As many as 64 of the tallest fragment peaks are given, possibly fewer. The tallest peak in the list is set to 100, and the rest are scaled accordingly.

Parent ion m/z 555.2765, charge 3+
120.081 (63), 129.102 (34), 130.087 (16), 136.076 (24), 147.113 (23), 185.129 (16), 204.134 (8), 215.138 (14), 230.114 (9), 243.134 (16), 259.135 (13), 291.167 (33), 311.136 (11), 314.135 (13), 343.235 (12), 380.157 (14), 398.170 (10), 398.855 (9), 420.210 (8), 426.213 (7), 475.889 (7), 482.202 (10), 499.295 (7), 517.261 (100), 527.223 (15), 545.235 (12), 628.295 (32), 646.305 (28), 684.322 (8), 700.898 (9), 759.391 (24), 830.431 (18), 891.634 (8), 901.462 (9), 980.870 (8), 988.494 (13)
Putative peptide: EAQSFISAAIEPESGK
Confidence: 99%
Not ruled out: nothing close
Formula: C72H114N18O27
Explained intensity: 79%
Bonds covered: 10 of 15
Source protein: Splicing regulatory glutamine/lysine-rich protein 1 (SREK1, Q8WXA9)
Location: 168-183
Organism: Homo sapiens
Observed mass: 1662.808 Da
Order taken from the database: E1-I6
Annotated peaks:
120.081 (63) [imm(F)], 129.102 (34) [y1-H2O], 130.087 (16) [y1-NH3], 136.076 (24) [?], 147.113 (23) [y1], 185.129 (16) [int AI], 204.134 (8) [y2], 215.138 (14) [int IE-CO], 230.114 (9) [int SAA], 243.134 (16) [int IE], 259.135 (13) [y5++], 291.167 (33) [y3], 311.136 (11) [b3-H2O], 314.135 (13) [int PES], 343.235 (12) [?], 380.157 (14) [?], 398.170 (10) [b4-H2O], 398.855 (9) [?], 420.210 (8) [y4], 426.213 (7) [?], 475.889 (7) [?], 482.202 (10) [?], 499.295 (7) [?], 517.261 (100) [y5], 527.223 (15) [?], 545.235 (12) [b5-H2O], 628.295 (32) [y6-H2O], 646.305 (28) [y6], 684.322 (8) [?], 700.898 (9) [?], 759.391 (24) [y7], 830.431 (18) [y8], 891.634 (8) [?], 901.462 (9) [y9], 980.870 (8) [?], 988.494 (13) [y10]

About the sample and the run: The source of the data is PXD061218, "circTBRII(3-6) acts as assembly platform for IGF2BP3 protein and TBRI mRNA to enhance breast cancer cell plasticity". Organism: Homo sapiens. Sample conditions: strain: MDA-MB-231; material: cell lysate; extract: RNA pull-down with biotinylated antisense probe, on-bead tryptic digest. The peptides come from proteins digested with trypsin. Fragmentation by HCD; spectra measured on Orbitrap Exploris 480.